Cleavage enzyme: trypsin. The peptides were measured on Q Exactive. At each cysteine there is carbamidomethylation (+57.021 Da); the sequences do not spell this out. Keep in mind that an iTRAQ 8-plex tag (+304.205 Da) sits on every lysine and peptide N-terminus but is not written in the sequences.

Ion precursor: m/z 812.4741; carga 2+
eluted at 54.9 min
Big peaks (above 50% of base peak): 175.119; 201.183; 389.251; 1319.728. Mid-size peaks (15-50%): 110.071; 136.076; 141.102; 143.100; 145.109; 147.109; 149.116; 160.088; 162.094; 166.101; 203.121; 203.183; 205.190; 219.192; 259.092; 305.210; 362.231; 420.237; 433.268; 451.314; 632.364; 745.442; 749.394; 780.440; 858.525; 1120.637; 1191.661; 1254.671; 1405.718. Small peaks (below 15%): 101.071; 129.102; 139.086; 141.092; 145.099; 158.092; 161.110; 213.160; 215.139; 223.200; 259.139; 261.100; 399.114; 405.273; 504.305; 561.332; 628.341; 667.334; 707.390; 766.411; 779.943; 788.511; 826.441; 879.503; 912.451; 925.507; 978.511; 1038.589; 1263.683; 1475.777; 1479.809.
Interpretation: GAAGALLVYDITR
Conf.: 0.99
Close rivals: -
Molecular formula: C66[13C]7H122N19[15N]O21; Theoretical neutral mass: 1622.9299 Da; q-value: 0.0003; Neutral mass: 1622.934 Da; Order taken from the database: Y9-D10, I11-T12
Marked peaks: 175.12 is y1, 389.25 is y3, 667.33 is y5, 766.41 is y6, 879.50 is y7, 1120.64 is y10, 1191.66 is y11, 362.23 is b1, 433.27 is b2, 504.31 is b3, 561.33 is b4, 632.36 is b5, 745.44 is b6, 858.53 is b7, 158.09 is y1-NH3, 259.14 is y2-NH3, 749.39 is y6-NH3, 405.27 is a2, 136.08 is immonium Y, 305.21 is tag ion